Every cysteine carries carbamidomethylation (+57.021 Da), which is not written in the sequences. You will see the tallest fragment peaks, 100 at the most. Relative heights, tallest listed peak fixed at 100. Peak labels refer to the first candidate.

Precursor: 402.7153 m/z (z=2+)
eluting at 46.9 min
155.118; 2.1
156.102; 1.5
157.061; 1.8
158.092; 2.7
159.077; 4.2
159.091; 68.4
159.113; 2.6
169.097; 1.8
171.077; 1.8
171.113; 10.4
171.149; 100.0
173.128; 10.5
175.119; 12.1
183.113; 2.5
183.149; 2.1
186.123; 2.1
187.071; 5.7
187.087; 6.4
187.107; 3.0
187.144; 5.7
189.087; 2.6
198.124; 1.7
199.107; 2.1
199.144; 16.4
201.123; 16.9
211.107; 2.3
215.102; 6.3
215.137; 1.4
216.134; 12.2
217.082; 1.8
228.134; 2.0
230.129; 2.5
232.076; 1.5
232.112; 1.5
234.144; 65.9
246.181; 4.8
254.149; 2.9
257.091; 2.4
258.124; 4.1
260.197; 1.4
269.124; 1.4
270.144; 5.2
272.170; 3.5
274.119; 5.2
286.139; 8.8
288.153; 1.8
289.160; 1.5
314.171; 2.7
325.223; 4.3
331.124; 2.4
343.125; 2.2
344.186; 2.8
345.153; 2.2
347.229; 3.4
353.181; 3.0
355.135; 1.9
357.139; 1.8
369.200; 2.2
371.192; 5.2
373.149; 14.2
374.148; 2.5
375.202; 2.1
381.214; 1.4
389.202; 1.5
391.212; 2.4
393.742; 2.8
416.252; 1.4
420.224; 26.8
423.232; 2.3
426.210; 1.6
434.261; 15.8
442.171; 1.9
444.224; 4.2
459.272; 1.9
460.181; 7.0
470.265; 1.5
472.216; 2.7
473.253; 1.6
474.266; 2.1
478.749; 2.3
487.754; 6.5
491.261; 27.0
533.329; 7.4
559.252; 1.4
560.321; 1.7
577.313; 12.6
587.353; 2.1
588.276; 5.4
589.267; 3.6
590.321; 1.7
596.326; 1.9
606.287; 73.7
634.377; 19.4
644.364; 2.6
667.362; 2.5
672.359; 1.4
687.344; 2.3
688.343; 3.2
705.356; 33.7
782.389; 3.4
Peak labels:
y2: 234.144
y3: 420.224
y4: 491.261
y5: 606.287
y6: 705.356
y6++: 353.181
b2: 199.144
b3: 314.171
y2-H2O: 216.134
y4-H2O: 473.253
y5-H2O: 588.276
y5-NH3: 589.267
y6-H2O: 687.344
a2: 171.149
DA-CO internal: 159.077
DA internal: 187.071
VD-CO internal: 187.107
VD internal: 215.102
AW-CO internal: 230.129
AW internal: 258.124
WS internal: 274.119
VDA internal: 286.139
AWS internal: 345.153
DAW internal: 373.149
DAWS internal: 460.181
VDAW internal: 472.216
imm(W): 159.091
Top candidate: VVDAWSK, confident, 99%
Molecular formula: C37H57N9O11
Theoretical neutral mass: 803.4178 Da
Intensity explained: 66%
Bond coverage: 5 of 6
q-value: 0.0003
Order taken from the database: S6-K7
Likely interfering peptide: GLTVSTVK/2 at m/z 402.74, with b2 171.113, y2 246.181, y3 347.229, y4 434.261, y5 533.329, y6 634.377

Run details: Species in the dataset: Alteromonas macleodii and Ruegeria pomeroyi DSS-3. The proteins had been digested by trypsin. Mass spectrometer: Orbitrap Fusion.